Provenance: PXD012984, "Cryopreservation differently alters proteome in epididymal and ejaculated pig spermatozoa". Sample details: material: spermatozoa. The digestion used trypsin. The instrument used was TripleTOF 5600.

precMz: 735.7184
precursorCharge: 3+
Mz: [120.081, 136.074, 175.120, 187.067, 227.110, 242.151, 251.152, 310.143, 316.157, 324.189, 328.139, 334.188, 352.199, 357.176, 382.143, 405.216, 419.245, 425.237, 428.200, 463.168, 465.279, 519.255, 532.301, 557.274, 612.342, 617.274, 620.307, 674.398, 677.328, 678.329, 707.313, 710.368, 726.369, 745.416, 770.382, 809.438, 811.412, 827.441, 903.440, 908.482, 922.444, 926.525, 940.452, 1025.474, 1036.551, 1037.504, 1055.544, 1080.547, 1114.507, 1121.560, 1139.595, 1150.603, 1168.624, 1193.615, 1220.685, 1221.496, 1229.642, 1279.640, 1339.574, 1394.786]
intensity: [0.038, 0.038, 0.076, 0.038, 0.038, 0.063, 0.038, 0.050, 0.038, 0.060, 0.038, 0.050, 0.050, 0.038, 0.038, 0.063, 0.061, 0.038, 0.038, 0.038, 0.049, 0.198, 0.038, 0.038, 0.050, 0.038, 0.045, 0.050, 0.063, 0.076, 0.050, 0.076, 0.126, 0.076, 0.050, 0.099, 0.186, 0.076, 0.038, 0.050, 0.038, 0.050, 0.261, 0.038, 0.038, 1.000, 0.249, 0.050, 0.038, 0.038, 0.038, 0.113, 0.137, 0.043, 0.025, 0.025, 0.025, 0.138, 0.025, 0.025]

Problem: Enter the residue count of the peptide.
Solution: Number of residues: 18.

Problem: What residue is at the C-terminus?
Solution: Residue: arginine (R).

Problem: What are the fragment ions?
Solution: 175.120 is y1; 419.245 is y3; 710.368 is y5; 811.412 is y6; 940.452 is y7; 1037.504 is y8; 519.255 is y8^2; 1150.603 is y9; 1279.640 is y10; 251.152 is b2; 352.199 is b3; 465.279 is b4; 612.342 is b5; 827.441 is b7; 926.525 is b8; 1055.544 is b9; 1168.624 is b10; 922.444 is y7-H2O; 334.188 is b3-H2O; 809.438 is b7-H2O; 405.216 is b7-H2O^2; 908.482 is b8-H2O; 120.081 is immonium F; 136.074 is immonium Y

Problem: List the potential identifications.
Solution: LHTIFQSVELPETYQMLR, 0.99

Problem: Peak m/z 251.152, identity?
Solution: Identity of m/z 251.152: b2 - the first 2 residues (LH), charge 1+.

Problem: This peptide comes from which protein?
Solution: Short-chain specific acyl-CoA dehydrogenase, mitochondrial (ACADS, P79273), residues 25 to 42; the same sequence is also encoded elsewhere (other genes: 6).